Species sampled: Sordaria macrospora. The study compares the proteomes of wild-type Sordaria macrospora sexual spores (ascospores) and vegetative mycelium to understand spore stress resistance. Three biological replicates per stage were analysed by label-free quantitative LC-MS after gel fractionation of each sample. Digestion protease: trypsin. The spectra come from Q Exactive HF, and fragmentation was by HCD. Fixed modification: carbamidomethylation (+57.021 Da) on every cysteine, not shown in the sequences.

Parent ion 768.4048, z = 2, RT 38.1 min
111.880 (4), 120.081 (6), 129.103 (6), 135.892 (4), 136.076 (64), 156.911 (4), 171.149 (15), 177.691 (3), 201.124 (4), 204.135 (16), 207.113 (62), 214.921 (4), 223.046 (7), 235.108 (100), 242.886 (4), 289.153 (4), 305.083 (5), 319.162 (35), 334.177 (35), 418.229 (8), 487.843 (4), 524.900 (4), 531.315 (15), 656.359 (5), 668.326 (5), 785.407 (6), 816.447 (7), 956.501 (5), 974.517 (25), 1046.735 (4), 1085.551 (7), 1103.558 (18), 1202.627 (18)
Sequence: AYVVEGTGEVLVN[Deamidated]GK (99%)
Chemical formula: C68H110N16O24
Calculated mass: 1534.7879 Da
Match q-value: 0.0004
Source protein: Small ribosomal subunit protein uS9m (SMACR_02672, A0A8S9A3G5)
Measured neutral mass: 1534.795 Da
Order taken from the database: A1-Y2, G6-T7, G8-V10, G14-K15
Peak annotations: 204.135: y2 | 319.162: y3 | 418.229: y4 | 531.315: y5 | 816.447: y8 | 974.517: y10 | 1103.558: y11 | 1202.627: y12 | 235.108: b2 | 334.177: b3 | 129.103: y1-H2O | 956.501: y10-H2O | 1085.551: y11-H2O | 207.113: a2 | 136.076: imm Y